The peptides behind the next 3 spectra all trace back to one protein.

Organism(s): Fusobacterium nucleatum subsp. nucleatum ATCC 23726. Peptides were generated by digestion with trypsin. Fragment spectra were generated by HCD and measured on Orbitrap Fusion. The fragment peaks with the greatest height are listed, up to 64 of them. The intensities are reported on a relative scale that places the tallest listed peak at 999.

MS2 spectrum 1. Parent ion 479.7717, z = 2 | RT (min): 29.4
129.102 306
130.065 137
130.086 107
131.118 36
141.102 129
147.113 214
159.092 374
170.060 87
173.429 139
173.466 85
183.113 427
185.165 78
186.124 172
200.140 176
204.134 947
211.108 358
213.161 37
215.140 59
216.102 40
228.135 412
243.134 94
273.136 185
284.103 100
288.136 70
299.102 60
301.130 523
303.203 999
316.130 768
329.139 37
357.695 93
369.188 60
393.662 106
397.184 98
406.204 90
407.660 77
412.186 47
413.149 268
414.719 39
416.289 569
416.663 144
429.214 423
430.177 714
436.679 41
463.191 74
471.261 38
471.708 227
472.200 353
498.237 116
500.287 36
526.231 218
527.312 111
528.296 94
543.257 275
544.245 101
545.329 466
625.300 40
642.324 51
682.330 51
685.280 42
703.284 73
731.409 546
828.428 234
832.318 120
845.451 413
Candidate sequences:
  INWEIVGK, very strong
Marked peaks:
129.102 306 y1-18
130.065 137 n/a
130.086 107 y1-17
131.118 36 n/a
141.102 129 n/a
147.113 214 y1
159.092 374 imm W
170.060 87 n/a
173.429 139 n/a
173.466 85 n/a
183.113 427 n/a
185.165 78 internal IV-28
186.124 172 y2-18
200.140 176 a2
204.134 947 y2
211.108 358 b2-17
213.161 37 internal IV
215.140 59 internal EI-28
216.102 40 n/a
228.135 412 b2
243.134 94 internal EI
273.136 185 internal NW-28
284.103 100 n/a
288.136 70 internal WE-28
299.102 60 n/a
301.130 523 internal NW
303.203 999 y3
316.130 768 internal WE
329.139 37 n/a
357.695 93 y6-17^2
369.188 60 n/a
393.662 106 n/a
397.184 98 b3-17
406.204 90 n/a
407.660 77 n/a
412.186 47 n/a
413.149 268 n/a
414.719 39 y7-17^2
416.289 569 y4
416.663 144 n/a
429.214 423 internal WEI
430.177 714 n/a
436.679 41 n/a
463.191 74 n/a
471.261 38 p-17^2
471.708 227 n/a
472.200 353 n/a
498.237 116 n/a
500.287 36 n/a
526.231 218 b4-17
527.312 111 n/a
528.296 94 n/a
543.257 275 b4
544.245 101 n/a
545.329 466 y5
625.300 40 n/a
642.324 51 n/a
682.330 51 n/a
685.280 42 n/a
703.284 73 n/a
731.409 546 y6
828.428 234 y7-17
832.318 120 n/a
845.451 413 y7

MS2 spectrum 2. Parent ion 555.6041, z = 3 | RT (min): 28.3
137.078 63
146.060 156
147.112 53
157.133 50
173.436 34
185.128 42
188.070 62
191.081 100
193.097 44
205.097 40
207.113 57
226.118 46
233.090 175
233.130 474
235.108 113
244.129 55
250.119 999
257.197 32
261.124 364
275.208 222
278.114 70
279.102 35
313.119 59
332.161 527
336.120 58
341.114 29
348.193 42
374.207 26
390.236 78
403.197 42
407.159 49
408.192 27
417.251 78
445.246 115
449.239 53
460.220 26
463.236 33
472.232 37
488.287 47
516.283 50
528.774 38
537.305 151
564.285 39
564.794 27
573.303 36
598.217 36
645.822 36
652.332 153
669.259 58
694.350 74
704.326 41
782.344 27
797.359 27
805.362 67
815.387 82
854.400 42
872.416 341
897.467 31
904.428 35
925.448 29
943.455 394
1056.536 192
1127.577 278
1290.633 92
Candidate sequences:
  NYPYALAGYDFDKK, very strong
Marked peaks:
137.078 63 n/a
146.060 156 n/a
147.112 53 y1
157.133 50 internal AL-28
173.436 34 n/a
185.128 42 internal AL
188.070 62 n/a
191.081 100 n/a
193.097 44 n/a
205.097 40 n/a
207.113 57 internal YA-28
226.118 46 n/a
233.090 175 n/a
233.130 474 internal YP-28
235.108 113 internal YA
244.129 55 internal DK
250.119 999 a2
257.197 32 y2-18
261.124 364 internal YP
275.208 222 y2
278.114 70 b2
279.102 35 n/a
313.119 59 n/a
332.161 527 internal PYA
336.120 58 internal GYD
341.114 29 n/a
348.193 42 internal YAL
374.207 26 n/a
390.236 78 y3
403.197 42 n/a
407.159 49 internal AGYD
408.192 27 n/a
417.251 78 n/a
445.246 115 internal PYAL
449.239 53 n/a
460.220 26 n/a
463.236 33 y12^3
472.232 37 y8^2
488.287 47 n/a
516.283 50 internal PYALA
528.774 38 y9^2
537.305 151 y4
564.285 39 y10^2
564.794 27 n/a
573.303 36 internal PYALAG
598.217 36 n/a
645.822 36 y11^2
652.332 153 y5
669.259 58 n/a
694.350 74 y12^2
704.326 41 n/a
782.344 27 n/a
797.359 27 n/a
805.362 67 n/a
815.387 82 y6
854.400 42 y7-18
872.416 341 y7
897.467 31 n/a
904.428 35 n/a
925.448 29 y8-18
943.455 394 y8
1056.536 192 y9
1127.577 278 y10
1290.633 92 y11

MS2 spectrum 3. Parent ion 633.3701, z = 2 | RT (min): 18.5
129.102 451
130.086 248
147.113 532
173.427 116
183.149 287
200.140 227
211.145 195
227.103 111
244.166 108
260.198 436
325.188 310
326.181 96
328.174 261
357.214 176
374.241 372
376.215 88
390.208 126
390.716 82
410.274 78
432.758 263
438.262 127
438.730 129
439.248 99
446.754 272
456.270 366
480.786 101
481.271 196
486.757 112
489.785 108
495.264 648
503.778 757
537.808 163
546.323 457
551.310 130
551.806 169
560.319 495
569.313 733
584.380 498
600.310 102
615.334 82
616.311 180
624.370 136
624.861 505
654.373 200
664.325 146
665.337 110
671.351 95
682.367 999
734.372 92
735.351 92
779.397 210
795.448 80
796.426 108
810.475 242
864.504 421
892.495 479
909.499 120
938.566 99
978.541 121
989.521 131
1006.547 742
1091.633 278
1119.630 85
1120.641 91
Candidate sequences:
  GNRKPEPLNIK, very strong
Marked peaks:
129.102 451 y1-18
130.086 248 y1-17
147.113 532 y1
173.427 116 n/a
183.149 287 internal PL-28
200.140 227 n/a
211.145 195 internal PL
227.103 111 internal PE
244.166 108 n/a
260.198 436 y2
325.188 310 internal PLN
326.181 96 n/a
328.174 261 b3
357.214 176 y6^2
374.241 372 y3
376.215 88 n/a
390.208 126 b7^2
390.716 82 n/a
410.274 78 n/a
432.758 263 n/a
438.262 127 b4-18
438.730 129 n/a
439.248 99 b4-17
446.754 272 b8^2
456.270 366 b4
480.786 101 n/a
481.271 196 n/a
486.757 112 n/a
489.785 108 n/a
495.264 648 b9-17^2
503.778 757 b9^2
537.808 163 n/a
546.323 457 n/a
551.310 130 b10-18^2
551.806 169 b10-17^2
560.319 495 b10^2
569.313 733 n/a
584.380 498 y5
600.310 102 n/a
615.334 82 n/a
616.311 180 n/a
624.370 136 p-18^2
624.861 505 p-17^2
654.373 200 a6
664.325 146 n/a
665.337 110 b6-17
671.351 95 n/a
682.367 999 b6
734.372 92 n/a
735.351 92 n/a
779.397 210 n/a
795.448 80 n/a
796.426 108 n/a
810.475 242 y7
864.504 421 a8
892.495 479 b8
909.499 120 n/a
938.566 99 y8
978.541 121 n/a
989.521 131 b9-17
1006.547 742 b9
1091.633 278 a10
1119.630 85 b10
1120.641 91 b10 13C

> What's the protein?
YARHG domain-containing protein (HMPREF0397_1238, D5RDF3).

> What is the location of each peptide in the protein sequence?
GNRKPEPLNIK (95-105), INWEIVGK (224-231), NYPYALAGYDFDKK (341-354).

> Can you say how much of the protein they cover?
They account for 33 of the protein's 395 residues (8%).